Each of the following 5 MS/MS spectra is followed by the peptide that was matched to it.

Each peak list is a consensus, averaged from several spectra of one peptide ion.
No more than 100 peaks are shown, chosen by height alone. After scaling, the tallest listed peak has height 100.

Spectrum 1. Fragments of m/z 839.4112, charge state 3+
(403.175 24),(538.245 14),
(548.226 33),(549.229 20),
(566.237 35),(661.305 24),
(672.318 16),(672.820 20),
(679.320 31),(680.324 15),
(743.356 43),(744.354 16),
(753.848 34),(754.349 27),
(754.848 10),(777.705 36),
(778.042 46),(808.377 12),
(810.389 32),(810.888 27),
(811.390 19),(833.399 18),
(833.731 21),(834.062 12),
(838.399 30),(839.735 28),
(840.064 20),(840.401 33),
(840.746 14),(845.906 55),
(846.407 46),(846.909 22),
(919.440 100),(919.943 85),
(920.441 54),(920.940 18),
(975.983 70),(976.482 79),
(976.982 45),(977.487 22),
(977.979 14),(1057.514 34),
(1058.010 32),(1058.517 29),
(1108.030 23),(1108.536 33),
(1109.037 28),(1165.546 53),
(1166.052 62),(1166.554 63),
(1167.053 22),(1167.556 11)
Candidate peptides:
1. SVDTYLFALYDEDLKPGPTSER - probable, 90%
Explained intensity: 86%
Interpreted peaks: y7+ 743.356; y12++ 672.318; y13++ 753.848; y14++ 810.389; y15++ 845.906; y16++ 919.440; y17++ 975.983; y18++ 1057.514; y19++ 1108.030; y20++ 1165.546; b4+ 403.175; b5+ 566.237; b6+ 679.320; b5-H2O+ 548.226; b6-H2O+ 661.305; b7-H2O+ 808.377; a5+ 538.245; precursor-H2O+++ 833.399; b5-H2O+ isotope 549.229; y12++ isotope 672.820; b6+ isotope 680.324; y7+ isotope 744.354; y13++ isotope 754.349; y13++ 2nd isotope 754.848; y14++ isotope 810.888; y14++ 2nd isotope 811.390; precursor-H2O+++ isotope 833.731; precursor-H2O+++ 2nd isotope 834.062; y15++ isotope 846.407; y15++ 2nd isotope 846.909; y16++ isotope 919.943; y16++ 2nd isotope 920.441; y16++ 3rd isotope 920.940; y17++ isotope 976.482; y17++ 2nd isotope 976.982; y17++ 3rd isotope 977.487; y18++ isotope 1058.010; y18++ 2nd isotope 1058.517; y19++ isotope 1108.536; y19++ 2nd isotope 1109.037; y20++ isotope 1166.052; y20++ 2nd isotope 1166.554; y20++ 3rd isotope 1167.053

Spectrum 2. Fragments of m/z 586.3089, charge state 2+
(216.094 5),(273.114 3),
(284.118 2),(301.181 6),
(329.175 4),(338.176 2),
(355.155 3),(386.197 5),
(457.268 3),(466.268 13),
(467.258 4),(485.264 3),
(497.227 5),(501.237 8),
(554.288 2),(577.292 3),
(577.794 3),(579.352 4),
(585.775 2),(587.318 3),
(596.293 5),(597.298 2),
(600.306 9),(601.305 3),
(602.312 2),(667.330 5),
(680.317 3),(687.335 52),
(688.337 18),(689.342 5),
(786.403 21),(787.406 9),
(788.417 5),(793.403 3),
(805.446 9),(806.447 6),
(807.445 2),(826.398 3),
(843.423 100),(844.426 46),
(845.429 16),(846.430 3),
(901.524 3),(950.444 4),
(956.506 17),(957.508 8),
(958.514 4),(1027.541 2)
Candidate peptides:
1. SGAIGVSVYYR - secure, 99%
Explained intensity: 83%
Interpreted peaks: y2+ 338.176; y3+ 501.237; y4+ 600.306; y5+ 687.335; y6+ 786.403; y7+ 843.423; y8+ 956.506; y9+ 1027.541; b3+ 216.094; b4+ 329.175; b5+ 386.197; b6+ 485.264; y7-NH3+ 826.398; b6-H2O+ 467.258; b7-H2O+ 554.288; a4+ 301.181; a6+ 457.268; precursor-H2O++ 577.292; precursor-H2O++ isotope 577.794; y4+ isotope 601.305; y4+ 2nd isotope 602.312; y5+ isotope 688.337; y5+ 2nd isotope 689.342; y6+ isotope 787.406; y6+ 2nd isotope 788.417; y7+ isotope 844.426; y7+ 2nd isotope 845.429; y7+ 3rd isotope 846.430; y8+ isotope 957.508; y8+ 2nd isotope 958.514

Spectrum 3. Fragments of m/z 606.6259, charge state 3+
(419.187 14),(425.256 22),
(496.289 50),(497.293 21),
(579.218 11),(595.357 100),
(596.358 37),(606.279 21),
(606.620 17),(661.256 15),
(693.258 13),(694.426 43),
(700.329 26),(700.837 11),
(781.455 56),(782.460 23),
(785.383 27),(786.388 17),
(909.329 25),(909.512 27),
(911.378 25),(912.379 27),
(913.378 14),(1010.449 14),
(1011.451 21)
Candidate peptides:
1. TM(+15.99)GLC(+57.02)NTDQSVVALHR - secure, 99%
Explained intensity: 77%
Interpreted peaks: y3+ 425.256; y4+ 496.289; y5+ 595.357; y6+ 694.426; y7+ 781.455; y8+ 909.512; y12++ 700.329; y14++ 785.383; b4+ 419.187; b5+ 579.218; b6+ 693.258; b8+ 909.329; precursor+++ 606.620; y4+ isotope 497.293; y5+ isotope 596.358; y12++ isotope 700.837; y7+ isotope 782.460

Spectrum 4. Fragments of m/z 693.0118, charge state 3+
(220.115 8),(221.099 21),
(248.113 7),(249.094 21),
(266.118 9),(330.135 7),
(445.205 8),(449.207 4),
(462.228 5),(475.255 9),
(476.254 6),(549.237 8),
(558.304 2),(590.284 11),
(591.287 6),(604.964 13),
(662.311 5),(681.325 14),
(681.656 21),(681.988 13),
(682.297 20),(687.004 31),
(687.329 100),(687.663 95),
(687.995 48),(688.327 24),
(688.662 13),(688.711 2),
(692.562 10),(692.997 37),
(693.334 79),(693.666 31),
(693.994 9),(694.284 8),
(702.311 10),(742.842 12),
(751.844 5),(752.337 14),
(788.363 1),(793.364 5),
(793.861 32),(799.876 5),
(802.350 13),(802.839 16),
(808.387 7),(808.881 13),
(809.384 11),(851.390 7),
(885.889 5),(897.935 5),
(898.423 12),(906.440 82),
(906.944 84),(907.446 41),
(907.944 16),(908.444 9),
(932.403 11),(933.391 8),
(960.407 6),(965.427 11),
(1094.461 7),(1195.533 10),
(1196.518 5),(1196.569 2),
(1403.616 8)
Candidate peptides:
1. QHPVIVAHTENNFDGSGVR - secure, 99%
Explained intensity: 75%
Interpreted peaks: y5+ 475.255; y6+ 590.284; y8+ 851.390; y9+ 965.427; y10+ 1094.461; y11+ 1195.533; y13+ 1403.616; y13++ 702.311; y14++ 751.844; y15++ 808.387; y17++ 906.440; b2+ 266.118; b4+ 462.228; y14-H2O++ 742.842; y15-NH3++ 799.876; y17-NH3++ 897.935; b2-H2O+ 248.113; b2-NH3+ 249.094; b4-NH3+ 445.205; b5-NH3+ 558.304; b12-NH3++ 662.311; b14-NH3++ 793.364; precursor-H2O+++ 687.004; precursor-NH3+++ 687.329; precursor+++ 692.997; y6+ isotope 591.287; precursor-NH3+++ isotope 687.663; precursor-NH3+++ 2nd isotope 687.995; precursor-NH3+++ 3rd isotope 688.327; precursor+++ isotope 693.334; precursor+++ 2nd isotope 693.666; precursor+++ 3rd isotope 693.994; y15++ isotope 808.881; y15++ 2nd isotope 809.384; y17++ isotope 906.944; y17++ 2nd isotope 907.446; y17++ 3rd isotope 907.944; y11+ isotope 1196.518

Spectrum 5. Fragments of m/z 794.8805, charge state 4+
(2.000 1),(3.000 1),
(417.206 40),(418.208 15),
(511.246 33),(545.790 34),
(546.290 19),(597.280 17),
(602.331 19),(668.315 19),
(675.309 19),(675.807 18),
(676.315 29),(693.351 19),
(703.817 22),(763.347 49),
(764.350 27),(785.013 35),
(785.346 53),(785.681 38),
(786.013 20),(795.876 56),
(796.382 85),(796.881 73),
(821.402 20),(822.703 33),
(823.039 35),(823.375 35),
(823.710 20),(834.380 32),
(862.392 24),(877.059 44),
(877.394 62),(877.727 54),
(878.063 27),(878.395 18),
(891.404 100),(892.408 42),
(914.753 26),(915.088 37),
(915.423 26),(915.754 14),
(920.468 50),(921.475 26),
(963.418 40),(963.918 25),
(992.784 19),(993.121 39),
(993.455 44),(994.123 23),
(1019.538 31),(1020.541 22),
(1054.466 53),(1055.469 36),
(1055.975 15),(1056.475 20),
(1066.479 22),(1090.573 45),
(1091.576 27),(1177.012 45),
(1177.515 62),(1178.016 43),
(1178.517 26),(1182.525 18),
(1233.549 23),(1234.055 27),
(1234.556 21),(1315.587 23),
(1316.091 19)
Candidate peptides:
1. SISFIYIGADGKPYEEGPWGFGHAGTEYK - probable, 90%
Explained intensity: 54%
Interpreted peaks: y5+ 597.280; y6+ 668.315; y8+ 862.392; y10+ 1066.479; y12++ 675.309; y13++ 703.817; y22++ 1177.012; y22+++ 785.013; y23++ 1233.549; y23+++ 822.703; y24+++ 877.059; y25+++ 914.753; y27+++ 992.784; b15++ 821.402; b4-H2O+ 417.206; b6-H2O+ 693.351; int(SFIY) 511.246; b4-H2O+ isotope 418.208; y12++ isotope 675.807; y12++ 2nd isotope 676.315; y22+++ isotope 785.346; y22+++ 2nd isotope 785.681; y22+++ 3rd isotope 786.013; y23+++ isotope 823.039; y23+++ 2nd isotope 823.375; y23+++ 3rd isotope 823.710; y24+++ isotope 877.394; y24+++ 2nd isotope 877.727; y24+++ 3rd isotope 878.063; y25+++ isotope 915.088; y25+++ 2nd isotope 915.423; y25+++ 3rd isotope 915.754; y27+++ isotope 993.121; y27+++ 2nd isotope 993.455; y22++ isotope 1177.515; y22++ 2nd isotope 1178.016; y22++ 3rd isotope 1178.517; y23++ isotope 1234.055; y23++ 2nd isotope 1234.556

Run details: Organism of origin: Zea mays. Fragmentation by CID.